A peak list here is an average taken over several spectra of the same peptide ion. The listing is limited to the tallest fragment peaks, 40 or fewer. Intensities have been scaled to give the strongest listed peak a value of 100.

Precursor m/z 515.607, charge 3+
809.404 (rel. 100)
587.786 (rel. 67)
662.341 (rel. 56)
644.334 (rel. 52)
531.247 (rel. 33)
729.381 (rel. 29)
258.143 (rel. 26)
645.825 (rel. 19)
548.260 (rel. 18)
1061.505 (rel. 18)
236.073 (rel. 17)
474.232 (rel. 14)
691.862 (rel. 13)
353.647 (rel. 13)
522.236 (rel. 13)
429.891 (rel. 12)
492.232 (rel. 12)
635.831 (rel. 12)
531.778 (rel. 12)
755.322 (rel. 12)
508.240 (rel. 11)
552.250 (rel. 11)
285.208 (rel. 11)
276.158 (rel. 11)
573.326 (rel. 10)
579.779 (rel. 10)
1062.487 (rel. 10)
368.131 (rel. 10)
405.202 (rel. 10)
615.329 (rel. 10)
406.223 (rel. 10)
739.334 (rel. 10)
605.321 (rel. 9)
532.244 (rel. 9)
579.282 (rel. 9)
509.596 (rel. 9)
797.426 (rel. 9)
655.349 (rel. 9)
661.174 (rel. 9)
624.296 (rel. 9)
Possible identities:
#1 SGLLLN(+0.98)HFGLSETR - 0.99
Monoisotopic mass: 1543.7995 Da
Backbone bonds with an ion: 10 of 13
Assignments: 258.14 -> b3; 276.16 -> y2; 405.20 -> y3; 429.89 -> y11+++; 474.23 -> y4-H2O; 492.23 -> y4; 509.60 -> precursor-H2O+++; 522.24 -> y9-H2O++; 531.25 -> y9++; 579.28 -> y10-NH3++; 579.78 -> y10-NH3++ 13C; 587.79 -> y10++; 605.32 -> y5; 635.83 -> y11-NH3++; 644.33 -> y11++; 662.34 -> y6; 691.86 -> y12-H2O++; 729.38 -> y13++; 809.40 -> y7; 1061.51 -> y9

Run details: The analysed material came from Zea mays. Fragmentation technique: CID.